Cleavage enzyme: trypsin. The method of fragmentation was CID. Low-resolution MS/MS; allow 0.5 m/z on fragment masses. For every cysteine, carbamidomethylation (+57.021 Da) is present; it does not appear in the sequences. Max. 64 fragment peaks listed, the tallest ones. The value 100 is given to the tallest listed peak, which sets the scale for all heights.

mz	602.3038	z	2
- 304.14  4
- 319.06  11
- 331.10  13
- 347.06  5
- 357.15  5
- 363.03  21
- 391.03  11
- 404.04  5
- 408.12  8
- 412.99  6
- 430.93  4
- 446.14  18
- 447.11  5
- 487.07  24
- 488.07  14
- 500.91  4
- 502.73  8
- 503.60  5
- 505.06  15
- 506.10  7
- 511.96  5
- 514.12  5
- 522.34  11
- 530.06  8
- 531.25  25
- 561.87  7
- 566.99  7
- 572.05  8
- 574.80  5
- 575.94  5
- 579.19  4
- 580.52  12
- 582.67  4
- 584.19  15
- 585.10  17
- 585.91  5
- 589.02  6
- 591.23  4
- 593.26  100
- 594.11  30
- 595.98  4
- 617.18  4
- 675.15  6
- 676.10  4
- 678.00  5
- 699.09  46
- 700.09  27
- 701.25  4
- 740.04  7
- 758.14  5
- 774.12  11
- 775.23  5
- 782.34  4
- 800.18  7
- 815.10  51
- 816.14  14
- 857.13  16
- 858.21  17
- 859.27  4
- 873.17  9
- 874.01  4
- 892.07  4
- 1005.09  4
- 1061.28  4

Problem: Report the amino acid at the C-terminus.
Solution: Lysine, K.

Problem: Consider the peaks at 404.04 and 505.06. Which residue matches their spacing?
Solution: Observed 101.02, residue mass 101.05, matched to threonine (T).

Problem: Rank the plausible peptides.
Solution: AAGFGTPGVDPSK, probability 99%

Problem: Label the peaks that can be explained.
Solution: y_3 = 331.10, y_4 = 446.14, y_7 = 699.09, y_8 = 800.18, y_9 = 857.13, y_10²⁺ = 502.73, y_11 = 1061.28, y_11²⁺ = 531.25, b_4 = 347.06, b_5 = 404.04, b_6 = 505.06, b_9 = 758.14, b_10 = 873.17, y_8-H2O = 782.34, b_6-H2O = 487.07, a_4 = 319.06, b_7-H2O or y_6-H2O = 584.19, p-H2O²⁺ = 593.26, y_4 13C = 447.11, b_6 13C = 506.10, y_7 13C = 700.09, b_10 13C = 874.01

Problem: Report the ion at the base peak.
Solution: Peak m/z 593.26 -> p-H2O²⁺: the whole peptide after loss of water.